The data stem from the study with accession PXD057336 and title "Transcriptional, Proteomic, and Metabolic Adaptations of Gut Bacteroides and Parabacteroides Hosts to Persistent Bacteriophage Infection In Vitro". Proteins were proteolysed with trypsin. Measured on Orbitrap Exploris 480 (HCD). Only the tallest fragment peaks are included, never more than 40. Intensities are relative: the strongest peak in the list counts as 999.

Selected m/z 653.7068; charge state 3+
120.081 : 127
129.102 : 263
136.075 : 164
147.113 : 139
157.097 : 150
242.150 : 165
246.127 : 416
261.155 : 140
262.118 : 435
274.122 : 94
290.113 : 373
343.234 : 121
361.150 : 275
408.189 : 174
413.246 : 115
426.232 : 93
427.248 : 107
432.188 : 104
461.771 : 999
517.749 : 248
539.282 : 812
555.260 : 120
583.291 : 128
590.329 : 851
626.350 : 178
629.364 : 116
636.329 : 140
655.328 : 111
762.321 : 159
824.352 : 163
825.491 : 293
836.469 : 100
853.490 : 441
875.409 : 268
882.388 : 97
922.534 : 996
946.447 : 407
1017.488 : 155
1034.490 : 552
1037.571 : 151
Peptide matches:
* LQIKGGAANPSPPVGPALGSK, 0.90
Mods: none | Theoretical neutral mass: 1958.0949 Da | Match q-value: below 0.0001 | Residues whose order the peaks leave open: L1-Q2, I3-N9, P10-S11, P13-V14, G15-S20
Ion assignments:
120.081 : 127 ?
129.102 : 263 y1-18
136.075 : 164 ?
147.113 : 139 y1
157.097 : 150 ?
242.150 : 165 b2
246.127 : 416 ?
261.155 : 140 ?
262.118 : 435 ?
274.122 : 94 ?
290.113 : 373 ?
343.234 : 121 ?
361.150 : 275 ?
408.189 : 174 ?
413.246 : 115 y9^2
426.232 : 93 int PALGS
427.248 : 107 b9^2
432.188 : 104 ?
461.771 : 999 y10^2
517.749 : 248 ?
539.282 : 812 ?
555.260 : 120 ?
583.291 : 128 ?
590.329 : 851 ?
626.350 : 178 ?
629.364 : 116 y7
636.329 : 140 ?
655.328 : 111 ?
762.321 : 159 ?
824.352 : 163 ?
825.491 : 293 a9
836.469 : 100 b9-17
853.490 : 441 b9
875.409 : 268 ?
882.388 : 97 ?
922.534 : 996 y10
946.447 : 407 ?
1017.488 : 155 ?
1034.490 : 552 ?
1037.571 : 151 b11